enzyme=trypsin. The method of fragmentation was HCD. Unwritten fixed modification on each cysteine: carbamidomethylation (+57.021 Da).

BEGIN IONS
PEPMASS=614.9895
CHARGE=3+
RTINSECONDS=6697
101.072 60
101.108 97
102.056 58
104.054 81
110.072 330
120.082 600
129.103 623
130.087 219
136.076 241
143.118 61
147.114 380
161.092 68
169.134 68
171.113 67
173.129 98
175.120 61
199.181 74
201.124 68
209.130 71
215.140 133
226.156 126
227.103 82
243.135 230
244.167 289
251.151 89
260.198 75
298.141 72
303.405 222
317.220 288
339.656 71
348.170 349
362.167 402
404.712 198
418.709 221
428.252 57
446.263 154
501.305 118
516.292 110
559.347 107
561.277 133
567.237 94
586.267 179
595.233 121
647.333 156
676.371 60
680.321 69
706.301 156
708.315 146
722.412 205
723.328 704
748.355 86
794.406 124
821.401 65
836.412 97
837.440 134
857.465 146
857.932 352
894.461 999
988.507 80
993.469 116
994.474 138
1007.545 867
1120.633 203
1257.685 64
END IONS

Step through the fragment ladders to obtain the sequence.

For precursor m/z 614.9895 and charge 3+: neutral mass 1841.947 Da.

y fragments, read from the C-terminus, starting with one water and one proton (19.018):
y1 147.114: +128.096 = K
y2 260.198: +113.084 = L/I
y3 317.220: +57.022 = G
y4 446.263: +129.043 = E
y5 559.347: +113.084 = L/I
y6 722.412: +163.065 = Y
y7 837.440: +115.028 = D
y8 894.461: +57.021 = G
y9 1007.545: +113.084 = L/I
y10 1120.633: +113.088 = L/I
y11 1257.685: +137.052 = H
Delta mass, final y ion to intact peptide (MH+): 585.27 = an unresolved gap

Reading from the N-terminal end, the b series starts at a proton (1.007):
b2 226.156: +225.149 = a gap consistent with K + P
b? 586.267: +360.111 = an unresolved gap
b? 723.328: +137.061 = H
b? 836.412: +113.084 = L/I

Result: [225.149 Da][360.111 Da]HLLGDYLEGLK, incomplete where a mass is shown. Any L could be I.

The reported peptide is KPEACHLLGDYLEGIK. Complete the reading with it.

225.149: KP, 225.148 by calculation
360.111: EAC[+57.0215], 360.110 by calculation
Whole peptide: calculated 1841.935 Da, measured 1841.947.

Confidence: near certain
Ions assigned: 147.11 y1, 260.20 y2, 317.22 y3, 446.26 y4, 559.35 y5, 722.41 y6, 837.44 y7, 894.46 y8, 1007.55 y9, 1120.63 y10, 1257.69 y11, 857.93 y15²⁺, 226.16 b2, 586.27 b5, 723.33 b6, 362.17 b6²⁺, 836.41 b7, 418.71 b7²⁺, 561.28 b10²⁺, 129.10 y1-H2O, 130.09 y1-NH3, 428.25 y4-H2O, 209.13 b2-NH3, 706.30 b6-NH3, 988.51 b9-H2O, 101.11 a1, 143.12 internal LG-CO, 171.11 internal LG, 215.14 internal LE-CO, 227.10 internal PE, 243.14 internal LE, 251.15 internal HL, 298.14 internal PEA, 595.23 internal PEACH, 708.32 internal PEACHL, 102.06 imm E, 110.07 imm H, 136.08 imm Y